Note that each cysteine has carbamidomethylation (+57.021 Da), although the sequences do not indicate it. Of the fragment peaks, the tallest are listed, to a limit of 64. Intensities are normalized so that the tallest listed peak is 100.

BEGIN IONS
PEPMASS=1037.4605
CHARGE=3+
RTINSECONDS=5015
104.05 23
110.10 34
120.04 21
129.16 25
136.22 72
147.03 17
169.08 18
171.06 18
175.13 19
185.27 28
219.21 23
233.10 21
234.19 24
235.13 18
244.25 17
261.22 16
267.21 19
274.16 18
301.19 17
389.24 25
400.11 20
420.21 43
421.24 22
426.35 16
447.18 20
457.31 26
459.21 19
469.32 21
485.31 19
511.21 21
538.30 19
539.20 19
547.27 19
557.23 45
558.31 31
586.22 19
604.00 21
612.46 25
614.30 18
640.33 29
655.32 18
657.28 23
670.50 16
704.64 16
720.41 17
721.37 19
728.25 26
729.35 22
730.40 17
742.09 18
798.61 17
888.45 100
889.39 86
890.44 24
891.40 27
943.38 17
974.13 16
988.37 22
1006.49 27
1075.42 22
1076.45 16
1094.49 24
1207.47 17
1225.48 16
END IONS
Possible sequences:
1) AFEHTAAYDSMIANYFGSM(ox)VPAYHGESK | 85%
2) AFEHTAAYDSM(ox)IANYFGSMVPAYHGESK | 15%
The fragments leave the site open.
Modifications: oxidation on M19 | Chemical formula: C139H196N34O44S2 | Precursor mass error: +0.3 ppm | Bonds covered: 14 of 27
What each peak is (best match):
888.45 → y8
136.22 → Imm-Y
557.23 → y5
420.21 → y4
110.10 → Imm-H
1006.49 → b9
891.40 → b8
728.25 → b7
234.19 → y2
219.21 → b2
104.05 → Imm-M
657.28 → b6
1075.42 → b10-18
988.37 → b9-18
120.04 → Imm-F
547.27 → b10^2
586.22 → b5
485.31 → b4
720.41 → y6
147.03 → y1
1076.45 → b10-18 M+1

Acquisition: The sample was taken from Salmonella phage SPN3US. Recorded for this sample: material: cells; medium: M9CA medium with glucose. The proteins had been digested by trypsin. Instrument = Orbitrap Fusion Lumos. Expect fragment mass errors of up to 0.5 m/z.